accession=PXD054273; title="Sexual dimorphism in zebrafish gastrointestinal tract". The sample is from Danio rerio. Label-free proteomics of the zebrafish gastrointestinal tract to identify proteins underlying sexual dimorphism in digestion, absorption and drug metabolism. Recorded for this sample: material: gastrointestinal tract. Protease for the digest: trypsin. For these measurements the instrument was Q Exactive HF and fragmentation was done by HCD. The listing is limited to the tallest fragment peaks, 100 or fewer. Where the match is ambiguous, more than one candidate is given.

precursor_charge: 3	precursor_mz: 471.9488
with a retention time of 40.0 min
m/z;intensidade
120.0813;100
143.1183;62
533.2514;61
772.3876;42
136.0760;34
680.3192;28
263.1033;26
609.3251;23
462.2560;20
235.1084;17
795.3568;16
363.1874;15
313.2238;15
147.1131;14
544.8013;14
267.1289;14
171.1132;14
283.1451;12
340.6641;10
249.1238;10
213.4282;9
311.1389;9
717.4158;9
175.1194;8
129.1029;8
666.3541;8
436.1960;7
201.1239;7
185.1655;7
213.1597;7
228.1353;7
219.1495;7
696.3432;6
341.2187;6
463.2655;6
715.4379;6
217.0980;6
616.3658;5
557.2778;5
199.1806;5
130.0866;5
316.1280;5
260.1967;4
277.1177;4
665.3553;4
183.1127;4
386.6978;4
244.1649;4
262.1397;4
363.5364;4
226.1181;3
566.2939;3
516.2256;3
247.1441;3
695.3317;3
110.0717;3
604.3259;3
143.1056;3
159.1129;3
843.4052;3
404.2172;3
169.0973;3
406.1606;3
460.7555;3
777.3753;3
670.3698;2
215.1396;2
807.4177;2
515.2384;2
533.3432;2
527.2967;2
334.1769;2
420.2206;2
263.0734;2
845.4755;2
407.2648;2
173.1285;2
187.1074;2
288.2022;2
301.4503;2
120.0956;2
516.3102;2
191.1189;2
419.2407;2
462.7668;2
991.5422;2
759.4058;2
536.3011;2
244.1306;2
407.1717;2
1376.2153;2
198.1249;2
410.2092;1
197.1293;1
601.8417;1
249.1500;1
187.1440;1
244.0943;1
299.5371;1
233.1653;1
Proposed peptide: VLIPAIHIHSTGR (probable, 90%)
Modifications: none | Monoisotopic mass: 1412.8252 Da | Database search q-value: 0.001 | From protein: Uncharacterized protein LOC563398 (tm4sf21b, A9UL52) | Position in protein: 65-77 | Taxon: Danio rerio
Explained peaks:
y10^2 544.8013
y1 175.1194
a2 185.1655
b2 213.1597
y5 557.2778
y10^3 363.5364
imm H 110.0717
y7^2 404.2172
y8^2 460.7555
y6 670.3698
y7 807.4177
y4 420.2206
y9 991.5422